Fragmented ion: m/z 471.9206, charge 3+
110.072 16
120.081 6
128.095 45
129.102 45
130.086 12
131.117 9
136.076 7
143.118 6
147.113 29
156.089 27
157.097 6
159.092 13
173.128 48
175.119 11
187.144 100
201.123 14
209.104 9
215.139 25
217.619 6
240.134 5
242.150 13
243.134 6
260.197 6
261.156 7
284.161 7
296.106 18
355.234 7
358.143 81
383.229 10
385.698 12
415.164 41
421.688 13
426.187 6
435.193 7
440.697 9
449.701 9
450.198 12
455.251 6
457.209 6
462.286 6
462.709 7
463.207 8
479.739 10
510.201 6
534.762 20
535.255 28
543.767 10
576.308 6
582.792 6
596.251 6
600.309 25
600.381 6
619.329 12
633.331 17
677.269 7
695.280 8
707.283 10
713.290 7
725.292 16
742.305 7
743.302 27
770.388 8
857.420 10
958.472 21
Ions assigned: 175.119: y1 +R, 576.308: y5, 633.331: y6 +G, 770.388: y7 +H, 385.698: y7++, 857.420: y8 +S, 958.472: y9 +T, 479.739: y9++, 543.767: y10++ +Q, 600.309: y11++ +I, 215.139: b2 +TI, 534.762: y10-H2O++, 535.255: y10-NH3++, 187.144: a2, 355.234: int IIQ, 110.072: imm(H)
Putative IDs:
1. TIIQTSHGINSSR	99%
Formula: C58H100N20O21
Precursor mass error: +2.0 ppm
Explained intensity: 32%
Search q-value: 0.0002
Protein: Dna repair and recombination protein rad54b (A0A0F7SEC5)
Organism: Phaffia rhodozyma
Precursor neutral mass: 1412.740 Da

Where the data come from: The material is from Phaffia rhodozyma. Recorded for this sample: strain: CBS 6938; genotype: wild type; material: cells; time: 12 h culture; extract: K-ε-GG ubiquitin remnant peptide enrichment. Proteins were digested with trypsin. Instrument: Q Exactive HF-X; fragmentation: HCD.